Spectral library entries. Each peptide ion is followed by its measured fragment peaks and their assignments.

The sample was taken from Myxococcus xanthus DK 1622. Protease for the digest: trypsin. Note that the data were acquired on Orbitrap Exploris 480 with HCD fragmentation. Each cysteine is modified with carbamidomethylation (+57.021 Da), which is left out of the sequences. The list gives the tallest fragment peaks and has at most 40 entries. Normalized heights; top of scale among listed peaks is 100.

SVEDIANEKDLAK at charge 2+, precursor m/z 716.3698
mz[277.12]=14
mz[316.15]=17 (b3)
mz[331.23]=18 (y3)
mz[358.16]=5 (int EDI)
mz[413.17]=5 (b4-18)
mz[431.18]=57 (b4)
mz[446.26]=11 (y4)
mz[501.29]=16 (y9^2)
mz[516.27]=11 (a5)
mz[526.25]=8 (b5-18)
mz[544.26]=11 (b5)
mz[558.80]=19 (y10^2)
mz[574.36]=12 (y5)
mz[614.31]=20 (y11-18^2)
mz[615.30]=6 (b6)
mz[623.32]=78 (y11^2)
mz[671.34]=9
mz[672.85]=9 (y12^2)
mz[690.35]=7
mz[703.40]=11 (y6)
mz[707.36]=13 (precursor-18^2)
mz[742.37]=7
mz[800.42]=6 (y7-17)
mz[805.38]=16
mz[817.44]=40 (y7)
mz[871.46]=9 (y8-17)
mz[888.48]=100 (y8)
mz[952.45]=6
mz[953.44]=5
mz[1001.56]=29 (y9)
mz[1067.48]=6
mz[1099.54]=9
mz[1101.51]=18 (b10)
mz[1116.59]=40 (y10)
mz[1154.51]=16
mz[1214.59]=10 (b11)
mz[1227.62]=11 (y11-18)
mz[1228.61]=6 (y11-17)
mz[1245.63]=60 (y11)
mz[1285.63]=12 (b12)
Confidence in the match: confident